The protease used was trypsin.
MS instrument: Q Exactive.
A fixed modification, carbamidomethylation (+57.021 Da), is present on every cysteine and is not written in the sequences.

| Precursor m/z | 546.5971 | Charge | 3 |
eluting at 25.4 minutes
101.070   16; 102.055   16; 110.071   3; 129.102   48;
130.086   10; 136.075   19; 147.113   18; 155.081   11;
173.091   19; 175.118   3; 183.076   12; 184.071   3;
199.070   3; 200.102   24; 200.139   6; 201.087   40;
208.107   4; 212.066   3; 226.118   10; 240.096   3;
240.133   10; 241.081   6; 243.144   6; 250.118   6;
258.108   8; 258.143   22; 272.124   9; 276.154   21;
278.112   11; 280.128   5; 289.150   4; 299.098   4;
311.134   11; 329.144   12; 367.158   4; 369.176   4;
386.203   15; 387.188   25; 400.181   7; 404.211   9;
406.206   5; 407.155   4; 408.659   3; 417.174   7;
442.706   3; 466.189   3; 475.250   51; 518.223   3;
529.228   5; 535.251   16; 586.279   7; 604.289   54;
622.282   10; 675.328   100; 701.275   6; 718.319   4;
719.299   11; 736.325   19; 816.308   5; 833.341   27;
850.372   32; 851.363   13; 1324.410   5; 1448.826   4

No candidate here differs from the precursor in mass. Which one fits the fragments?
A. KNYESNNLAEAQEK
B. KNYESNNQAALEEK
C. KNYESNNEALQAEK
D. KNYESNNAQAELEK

The answer is A.

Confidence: 99%
Annotation: Q immonium (101.070), E immonium (102.055), y1-H2O (129.102), y1-NH3 (130.086), Y immonium (136.075), y1 (147.113), int AE-CO (173.091), int AE-H2O (183.076), int AQ (200.102), int AE (201.087), b2-NH3 (226.118), int QE-H2O (240.096), b2 (243.144), int NY-CO (250.118), int QE (258.108), y2-H2O (258.143), int AEA (272.124), y2 (276.154), int NY (278.112), int EAQ-H2O (311.134), int EAQ (329.144), y3-H2O (386.203), y3-NH3 (387.188), int AEAQ (400.181), y3 (404.211), b3 (406.206), int NYE (407.155), b7-NH3^2 (417.174), y4 (475.250), b4-NH3 (518.223), b4 (535.251), y5-H2O (586.279), y5 (604.289), b5 (622.282), y6 (675.328), b6-H2O (718.319), b6-NH3 (719.299), b6 (736.325), b7-NH3 (833.341), b7 (850.372)